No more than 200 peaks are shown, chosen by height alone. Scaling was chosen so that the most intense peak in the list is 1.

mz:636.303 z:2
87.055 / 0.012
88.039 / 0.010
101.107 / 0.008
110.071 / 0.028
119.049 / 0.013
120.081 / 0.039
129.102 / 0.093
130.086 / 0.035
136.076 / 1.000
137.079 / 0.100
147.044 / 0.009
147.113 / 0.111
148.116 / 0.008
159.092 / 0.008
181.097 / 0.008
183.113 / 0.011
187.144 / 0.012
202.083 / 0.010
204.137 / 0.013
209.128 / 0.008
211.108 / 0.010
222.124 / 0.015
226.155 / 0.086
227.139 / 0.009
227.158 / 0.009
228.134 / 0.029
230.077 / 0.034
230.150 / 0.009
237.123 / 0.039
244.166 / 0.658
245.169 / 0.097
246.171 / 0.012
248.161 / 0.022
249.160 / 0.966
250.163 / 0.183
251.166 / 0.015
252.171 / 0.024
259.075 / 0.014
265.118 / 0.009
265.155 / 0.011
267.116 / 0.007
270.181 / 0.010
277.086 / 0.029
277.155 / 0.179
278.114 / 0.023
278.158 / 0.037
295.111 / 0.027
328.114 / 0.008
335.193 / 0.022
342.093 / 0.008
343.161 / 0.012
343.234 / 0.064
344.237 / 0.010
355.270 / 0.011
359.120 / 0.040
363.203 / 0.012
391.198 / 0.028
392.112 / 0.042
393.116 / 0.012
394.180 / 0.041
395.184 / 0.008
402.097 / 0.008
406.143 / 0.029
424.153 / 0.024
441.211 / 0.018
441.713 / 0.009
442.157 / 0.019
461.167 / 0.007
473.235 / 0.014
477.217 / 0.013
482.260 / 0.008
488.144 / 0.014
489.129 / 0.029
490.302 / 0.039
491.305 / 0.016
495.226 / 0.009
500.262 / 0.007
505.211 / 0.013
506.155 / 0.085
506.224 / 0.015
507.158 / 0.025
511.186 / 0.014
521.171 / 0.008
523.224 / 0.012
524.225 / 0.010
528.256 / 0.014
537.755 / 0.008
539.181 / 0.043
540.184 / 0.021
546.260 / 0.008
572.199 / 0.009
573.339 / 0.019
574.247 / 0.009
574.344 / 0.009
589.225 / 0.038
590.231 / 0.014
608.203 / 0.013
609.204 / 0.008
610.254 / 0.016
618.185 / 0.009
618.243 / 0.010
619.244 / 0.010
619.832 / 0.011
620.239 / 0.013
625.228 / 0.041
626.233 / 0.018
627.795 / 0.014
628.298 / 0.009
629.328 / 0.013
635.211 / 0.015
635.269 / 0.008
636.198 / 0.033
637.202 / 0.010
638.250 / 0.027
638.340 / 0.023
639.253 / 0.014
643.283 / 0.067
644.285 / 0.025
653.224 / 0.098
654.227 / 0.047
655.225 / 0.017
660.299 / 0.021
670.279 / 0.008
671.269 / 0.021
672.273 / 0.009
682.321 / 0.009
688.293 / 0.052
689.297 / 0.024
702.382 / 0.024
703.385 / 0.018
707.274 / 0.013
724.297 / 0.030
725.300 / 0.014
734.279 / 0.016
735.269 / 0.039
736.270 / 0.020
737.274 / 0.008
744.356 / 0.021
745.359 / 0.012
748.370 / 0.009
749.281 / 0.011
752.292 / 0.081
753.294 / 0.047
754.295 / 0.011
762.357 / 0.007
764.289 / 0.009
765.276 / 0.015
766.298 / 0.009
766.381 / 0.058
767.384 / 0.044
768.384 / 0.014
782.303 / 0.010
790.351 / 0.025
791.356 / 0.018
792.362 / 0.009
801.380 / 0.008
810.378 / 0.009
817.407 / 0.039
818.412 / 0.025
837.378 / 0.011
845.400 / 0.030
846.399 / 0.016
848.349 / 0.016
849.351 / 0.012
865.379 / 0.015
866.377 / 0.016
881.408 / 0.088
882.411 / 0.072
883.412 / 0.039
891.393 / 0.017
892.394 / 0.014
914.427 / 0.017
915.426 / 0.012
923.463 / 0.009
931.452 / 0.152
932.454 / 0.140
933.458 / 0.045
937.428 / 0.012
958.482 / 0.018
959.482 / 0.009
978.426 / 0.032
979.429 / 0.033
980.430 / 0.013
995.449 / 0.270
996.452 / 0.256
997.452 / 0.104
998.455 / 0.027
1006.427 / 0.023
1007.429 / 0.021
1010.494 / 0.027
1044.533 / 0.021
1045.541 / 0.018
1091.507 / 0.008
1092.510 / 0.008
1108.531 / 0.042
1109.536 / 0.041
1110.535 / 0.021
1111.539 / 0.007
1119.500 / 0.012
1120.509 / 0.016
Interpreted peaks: 87.055 Imm-N, 88.039 Imm-D, 101.107 Imm-K, 120.081 Imm-F, 129.102 y1-H2O, 130.086 y1-NH3, 136.076 Imm-Y, 137.079 Imm-Y M+1, 147.113 y1, 148.116 y1 M+1, 202.083 internal-ND-CO, 226.155 y2-H2O, 227.139 y2-NH3, 227.158 y2-H2O M+1, 228.134 internal-LN, 230.077 internal-ND, 244.166 y2, 245.169 y2 M+1, 246.171 y2 M+2, 249.160 a2, 250.163 a2 M+1, 251.166 a2 M+2, 259.075 internal-EM[+15.9949]-H2O, 267.116 internal-M[+15.9949]F-CO, 277.086 internal-EM[+15.9949], 277.155 b2, 278.158 b2 M+1, 295.111 internal-M[+15.9949]F, 343.161 internal-LND, 343.234 y3, 344.237 y3 M+1, 359.120 internal-NDE, 363.203 a3, 391.198 b3, 392.112 internal-DEM[+15.9949], 393.116 internal-DEM[+15.9949] M+1, 394.180 internal-M[+15.9949]FV, 395.184 internal-M[+15.9949]FV M+1, 406.143 internal-EM[+15.9949]F-H2O, 424.153 internal-EM[+15.9949]F, 441.211 y7(2+), 441.713 y7(2+) M+1, 490.302 y4, 491.305 y4 M+1, 506.155 internal-NDEM[+15.9949], 506.224 b4, 507.158 internal-NDEM[+15.9949] M+1, 523.224 internal-EM[+15.9949]FV, 539.181 internal-DEM[+15.9949]F, 540.184 internal-DEM[+15.9949]F M+1, 546.260 y9-NH3(2+), 573.339 y5-CH4SO, 574.344 y5-CH4SO M+1, 618.243 b5-NH3, 627.795 precursor-NH3(2+), 628.298 precursor-NH3(2+) M+1, 702.382 y6-CH4SO, 703.385 y6-CH4SO M+1, 748.370 y6-H2O, 764.289 b6-H2O, 765.276 b6-NH3, 766.381 y6, 767.384 y6 M+1, 768.384 y6 M+2, 782.303 b6, 817.407 y7-CH4SO, 818.412 y7-CH4SO M+1, 881.408 y7, 882.411 y7 M+1, 883.412 y7 M+2, 931.452 y8-CH4SO, 932.454 y8-CH4SO M+1, 933.458 y8-CH4SO M+2, 978.426 y8-NH3, 979.429 y8-NH3 M+1, 980.430 y8-NH3 M+2, 995.449 y8, 996.452 y8 M+1, 997.452 y8 M+2, 998.455 y8 M+3, 1044.533 y9-CH4SO, 1045.541 y9-CH4SO M+1, 1091.507 y9-NH3, 1092.510 y9-NH3 M+1, 1108.531 y9, 1109.536 y9 M+1, 1110.535 y9 M+2, 1111.539 y9 M+3
Potential peptides:
  YLNDEM[+15.9949]FVPK	very strong
Modifications: oxidation on M6 | Calculated monoisotopic mass: 1270.5904 Da | Share of listed intensity explained: 76% | Backbone bonds with an ion: 8 of 9 | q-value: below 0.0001 | Measured neutral mass: 1270.591 Da | Residues the ladder does not order: E5-M6

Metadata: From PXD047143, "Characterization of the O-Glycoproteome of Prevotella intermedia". Sample species: Prevotella intermedia ATCC 25611 = DSM 20706. Sample conditions: strain: ATCC 25611. Proteolysis was carried out with trypsin. The data come from Orbitrap Fusion Lumos.